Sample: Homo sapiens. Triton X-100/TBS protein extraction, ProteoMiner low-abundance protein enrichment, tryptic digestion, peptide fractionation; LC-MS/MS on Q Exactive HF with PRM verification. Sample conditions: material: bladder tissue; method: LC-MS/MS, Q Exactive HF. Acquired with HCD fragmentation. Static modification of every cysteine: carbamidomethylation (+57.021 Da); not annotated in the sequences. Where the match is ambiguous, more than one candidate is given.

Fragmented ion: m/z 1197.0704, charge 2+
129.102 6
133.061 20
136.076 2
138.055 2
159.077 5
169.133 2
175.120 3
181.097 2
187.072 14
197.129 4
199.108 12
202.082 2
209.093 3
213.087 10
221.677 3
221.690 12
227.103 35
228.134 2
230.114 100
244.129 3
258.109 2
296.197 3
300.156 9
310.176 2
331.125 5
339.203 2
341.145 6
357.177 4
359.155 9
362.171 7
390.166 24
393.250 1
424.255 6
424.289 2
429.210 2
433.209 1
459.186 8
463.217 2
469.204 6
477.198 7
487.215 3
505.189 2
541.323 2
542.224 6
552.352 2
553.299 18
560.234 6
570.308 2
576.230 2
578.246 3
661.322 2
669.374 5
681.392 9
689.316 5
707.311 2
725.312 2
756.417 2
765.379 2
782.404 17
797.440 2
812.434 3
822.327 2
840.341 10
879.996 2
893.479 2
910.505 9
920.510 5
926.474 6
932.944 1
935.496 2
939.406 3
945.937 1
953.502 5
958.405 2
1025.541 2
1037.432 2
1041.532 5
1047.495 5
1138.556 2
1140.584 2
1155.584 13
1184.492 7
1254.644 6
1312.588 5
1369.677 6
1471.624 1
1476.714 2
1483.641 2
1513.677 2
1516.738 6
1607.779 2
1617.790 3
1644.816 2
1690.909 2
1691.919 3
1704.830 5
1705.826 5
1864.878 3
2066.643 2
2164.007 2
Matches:
#1 DALPEYSTFDVNMKPVVQEPN: 99%
Elemental formula: C106H161N25O36S
Monoisotopic mass: 2392.1257 Da
Error: +0.2 ppm
Intensity explained: 71%
Backbone bonds with an ion: 15 of 20
Source protein: Large ribosomal subunit protein bL19m (MRPL19, P49406)
Organism: Homo sapiens
Neutral mass: 2392.126 Da
Peak assignments: 133.061 = y1, 230.114 = y2, 359.155 = y3, 487.215 = y4, 782.404 = y7, 910.505 = y8, 1041.532 = y9, 1155.584 = y10, 1254.644 = y11, 1369.677 = y12, 1516.738 = y13, 1617.790 = y14, 1704.830 = y15, 1047.495 = y18²⁺, 187.072 = b2, 300.156 = b3, 689.316 = b6, 1483.641 = b13, 2164.007 = b19, 213.087 = y2-NH3, 341.145 = y3-H2O, 469.204 = y4-H2O, 765.379 = y7-NH3, 893.479 = y8-NH3, 1138.556 = y10-NH3, 159.077 = a2, 661.322 = a6, 169.133 = int(PV-CO), 197.129 = int(PV), 199.108 = int(PE-CO), 209.093 = int(PE-H2O), 227.103 = int(PE), 228.134 = int(VQ), 258.109 = int(QE), 296.197 = int(PVV), 357.177 = int(VQE), 362.171 = int(FDV), 390.166 = int(PEY), 424.255 = int(PVVQ), 424.289 = int(KPVV), 463.217 = int(TFDV), 477.198 = int(PEYS), 553.299 = int(PVVQE), 578.246 = int(PEYST), 725.312 = int(PEYSTF), 136.076 = immonium Y, 1705.826 = y15 iso1